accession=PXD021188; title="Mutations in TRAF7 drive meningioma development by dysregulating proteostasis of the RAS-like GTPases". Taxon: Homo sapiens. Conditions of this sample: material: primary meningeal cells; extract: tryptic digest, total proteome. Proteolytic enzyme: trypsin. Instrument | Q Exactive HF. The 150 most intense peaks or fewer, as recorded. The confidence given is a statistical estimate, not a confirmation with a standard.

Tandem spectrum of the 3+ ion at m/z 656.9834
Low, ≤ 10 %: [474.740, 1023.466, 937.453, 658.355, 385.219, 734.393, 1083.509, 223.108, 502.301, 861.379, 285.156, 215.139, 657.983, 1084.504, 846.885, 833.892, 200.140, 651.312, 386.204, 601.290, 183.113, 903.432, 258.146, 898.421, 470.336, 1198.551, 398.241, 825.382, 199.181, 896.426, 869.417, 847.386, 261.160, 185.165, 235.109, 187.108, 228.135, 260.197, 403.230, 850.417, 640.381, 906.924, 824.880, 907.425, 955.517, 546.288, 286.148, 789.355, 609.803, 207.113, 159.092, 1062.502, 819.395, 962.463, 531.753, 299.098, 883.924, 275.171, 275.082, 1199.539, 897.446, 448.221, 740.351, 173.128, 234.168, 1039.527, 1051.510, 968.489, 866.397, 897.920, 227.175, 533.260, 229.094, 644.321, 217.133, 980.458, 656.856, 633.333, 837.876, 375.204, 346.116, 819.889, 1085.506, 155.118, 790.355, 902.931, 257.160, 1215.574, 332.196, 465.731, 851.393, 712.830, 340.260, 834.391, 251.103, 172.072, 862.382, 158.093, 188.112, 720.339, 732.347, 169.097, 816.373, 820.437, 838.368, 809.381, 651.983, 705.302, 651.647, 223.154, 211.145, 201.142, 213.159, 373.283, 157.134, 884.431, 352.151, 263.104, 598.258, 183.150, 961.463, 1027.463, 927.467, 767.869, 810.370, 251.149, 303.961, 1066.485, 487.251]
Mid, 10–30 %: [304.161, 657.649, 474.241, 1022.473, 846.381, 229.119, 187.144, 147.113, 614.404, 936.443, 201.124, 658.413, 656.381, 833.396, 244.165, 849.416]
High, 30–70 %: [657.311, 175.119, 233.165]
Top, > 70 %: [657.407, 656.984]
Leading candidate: FLNNFDRDMNRLEER, 99%
Elemental formula: C83H129N27O27S
Calculated mass: 1967.9272 Da
Error: +0.6 ppm
Share of listed intensity explained: 34%
From protein: 1,4-alpha-glucan-branching enzyme (GBE1, Q04446)
Protein's organism: Homo sapiens
Precursor neutral mass: 1967.928 Da
Labelled peaks: 656.98: parent^3; 175.12: y1; 233.17: a2; 304.16: y2; 474.24: y7^2; 1022.47: b8; 846.38: y13-17^2; 833.40: b13^2; 474.74: y7^2 isotope; 846.89: y13-17^2 isotope; 833.89: b13^2 isotope; 651.31: parent-17^3; 601.29: y9-17^2; 825.38: b13-17^2 isotope; 847.39: y13-17^2 2nd isotope; 261.16: b2; 824.88: b13-17^2; 546.29: y4; 286.15: y2-18; 789.36: y12-17^2; 609.80: y9^2; 1062.50: y8; 531.75: y8^2; 234.17: a2 isotope; 897.92: b14^2; 375.20: b3; 902.93: y14-17^2; 465.73: y7-17^2; 834.39: b13^2 2nd isotope; 158.09: y1-17; 732.35: y11-17^2; 651.98: parent-17^3 2nd isotope; 651.65: parent-17^3 isotope